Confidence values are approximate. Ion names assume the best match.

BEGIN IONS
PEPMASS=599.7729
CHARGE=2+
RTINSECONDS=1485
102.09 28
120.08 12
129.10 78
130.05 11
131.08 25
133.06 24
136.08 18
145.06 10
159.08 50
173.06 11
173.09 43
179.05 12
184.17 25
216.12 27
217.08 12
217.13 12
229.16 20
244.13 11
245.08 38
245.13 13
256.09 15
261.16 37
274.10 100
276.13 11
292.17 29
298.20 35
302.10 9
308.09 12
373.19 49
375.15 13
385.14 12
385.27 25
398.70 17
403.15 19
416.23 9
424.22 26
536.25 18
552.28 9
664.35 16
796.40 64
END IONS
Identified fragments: 133.06 y_1 | 261.16 y_2 | 424.22 y_3 | 552.28 y_4 | 796.40 y_6 | 398.70 y_6^2+ | 159.08 b_2 | 274.10 b_3 | 403.15 b_4 | 244.13 y_2-NH3 | 256.09 b_3-H2O | 385.14 b_4-H2O | 131.08 a_2 | 375.15 a_4 | 145.06 int GD-CO | 173.06 int GD | 217.08 int DE-CO | 217.13 int PF-CO | 245.08 int DE | 245.13 int PF | 276.13 int FQ | 292.17 int YK | 302.10 int GDE | 373.19 int PFQ | 536.25 int PFQY | 664.35 int PFQYK | 120.08 F immonium | 136.08 Y immonium
Best candidate: TGDEPFQYKN
Posterior probability: 0.99
Modifications: none
Monoisotopic mass: 1197.5302 Da
Backbone bonds with an ion: 7 of 9
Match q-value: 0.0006
Order not fixed by the main ion series: T1-G2, P5-F6

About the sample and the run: Source species: Mus musculus. The samples were not digested with a protease. The technique used to fragment the peptides was HCD.